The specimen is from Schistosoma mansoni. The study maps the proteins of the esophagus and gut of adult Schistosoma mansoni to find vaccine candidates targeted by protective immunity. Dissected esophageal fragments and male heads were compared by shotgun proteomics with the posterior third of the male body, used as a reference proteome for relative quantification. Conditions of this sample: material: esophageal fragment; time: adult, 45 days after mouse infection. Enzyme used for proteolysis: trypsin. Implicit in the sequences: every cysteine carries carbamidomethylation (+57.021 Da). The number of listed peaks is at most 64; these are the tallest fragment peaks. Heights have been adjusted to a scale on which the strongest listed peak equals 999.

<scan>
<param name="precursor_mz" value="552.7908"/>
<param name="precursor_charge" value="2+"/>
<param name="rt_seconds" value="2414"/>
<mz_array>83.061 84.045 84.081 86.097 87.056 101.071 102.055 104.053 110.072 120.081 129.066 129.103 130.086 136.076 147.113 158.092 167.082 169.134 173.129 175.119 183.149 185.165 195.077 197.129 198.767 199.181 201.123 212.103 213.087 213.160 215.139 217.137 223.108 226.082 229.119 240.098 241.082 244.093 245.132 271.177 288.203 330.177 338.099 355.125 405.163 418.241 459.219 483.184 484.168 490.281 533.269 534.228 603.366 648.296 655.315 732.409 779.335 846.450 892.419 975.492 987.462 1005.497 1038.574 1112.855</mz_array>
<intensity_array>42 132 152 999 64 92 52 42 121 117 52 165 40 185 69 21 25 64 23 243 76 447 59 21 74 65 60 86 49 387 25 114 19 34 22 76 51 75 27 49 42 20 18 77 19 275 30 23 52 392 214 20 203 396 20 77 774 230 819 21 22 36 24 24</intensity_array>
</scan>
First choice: VLIMDDAATR [99%]
PTMs: none
Calculated monoisotopic mass: 1103.5645 Da
Explained intensity: 58%
Bond coverage: 7 of 9
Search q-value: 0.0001
Observed mass: 1103.567 Da
Order taken from the database: A7-T9
Interpreted peaks: 86.10 = Imm-L/I, 892.42 = y8, 779.34 = y7, 185.17 = a2, 648.30 = y6, 213.16 = b2, 418.24 = y4, 175.12 = y1, 533.27 = y5, 217.14 = internal-IM-CO, 104.05 = Imm-M, 1005.50 = y9, 245.13 = internal-IM, 158.09 = y1-NH3, 330.18 = y3-NH3